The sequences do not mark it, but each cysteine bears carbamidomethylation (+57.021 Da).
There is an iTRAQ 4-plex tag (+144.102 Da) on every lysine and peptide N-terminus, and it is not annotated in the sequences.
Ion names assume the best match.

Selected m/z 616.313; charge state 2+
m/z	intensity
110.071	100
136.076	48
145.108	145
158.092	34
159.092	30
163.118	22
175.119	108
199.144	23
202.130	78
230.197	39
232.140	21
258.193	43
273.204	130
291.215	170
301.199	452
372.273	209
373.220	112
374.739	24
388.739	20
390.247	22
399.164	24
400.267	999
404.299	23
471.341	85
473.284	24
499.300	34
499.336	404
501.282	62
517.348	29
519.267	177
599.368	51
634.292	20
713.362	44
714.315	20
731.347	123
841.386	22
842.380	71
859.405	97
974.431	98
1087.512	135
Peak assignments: 175.119: y1, 232.140: y2, 519.267: y4, 634.292: y5, 731.347: y6, 859.405: y7, 974.431: y8, 258.193: b1, 373.220: b2, 501.282: b3, 713.362: b5, 158.092: y1-NH3, 714.315: y6-NH3, 842.380: y7-NH3, 230.197: a1, 473.284: a3, 399.164: PDW internal, 159.092: Imm-W, 145.108: intact tag
Leading candidate: LDQPDWTGR [99%]
Theoretical neutral mass: 1230.6115 Da; Bonds covered: 7 of 8; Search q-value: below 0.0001; Protein's organism: Mus musculus; Observed mass: 1230.611 Da; Order not shown by the fragments: W6-T7

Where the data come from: Sample origin: Mus musculus. Sample details: material: sperm; itraq mix: Cmtm4 knockout and wild type. Digestion was done with trypsin. Which instrument? Q Exactive.